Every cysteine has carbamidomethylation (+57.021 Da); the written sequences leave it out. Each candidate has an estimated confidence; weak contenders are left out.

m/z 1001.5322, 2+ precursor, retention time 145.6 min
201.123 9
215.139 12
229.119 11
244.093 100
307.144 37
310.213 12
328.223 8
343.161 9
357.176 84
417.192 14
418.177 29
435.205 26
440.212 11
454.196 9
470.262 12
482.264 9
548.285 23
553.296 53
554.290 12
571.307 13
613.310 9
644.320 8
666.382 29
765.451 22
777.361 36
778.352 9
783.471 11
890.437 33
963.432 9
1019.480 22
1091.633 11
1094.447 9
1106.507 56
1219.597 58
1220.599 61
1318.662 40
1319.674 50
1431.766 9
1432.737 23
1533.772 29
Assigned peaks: 201.123 int LS, 215.139 int LT, 229.119 int DI, 244.093 b2, 307.144 y2, 310.213 int LLT-H2O, 328.223 int LLT, 343.161 int IND, 357.176 b3, 417.192 y3-H2O, 418.177 y3-NH3, 435.205 y3, 470.262 b4, 548.285 y4, 553.296 b5-H2O, 571.307 b5, 666.382 b6-H2O, 765.451 b7-H2O, 777.361 y6, 783.471 b7, 890.437 y7, 1019.480 y8, 1106.507 y9, 1219.597 y10, 1220.599 y10 iso1, 1318.662 y11, 1319.674 y11 iso1, 1431.766 y12
Interpretation: DQLLTLVLSEINDIQCK (confidence 99%)
Matched intensity: 86%
Bond coverage: 13 of 16
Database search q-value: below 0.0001
Precursor neutral mass: 2001.050 Da
Order taken from the database: D1-Q2, N12-D13, C16-K17

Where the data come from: Sample details: organism: Bdellovibrio bacteriovorus; material: cells; extract: whole cell extract; method: Q Exactive, HCD, 120 min gradient. The protein sample was treated with trypsin for digestion. The peptide ions were fragmented by HCD.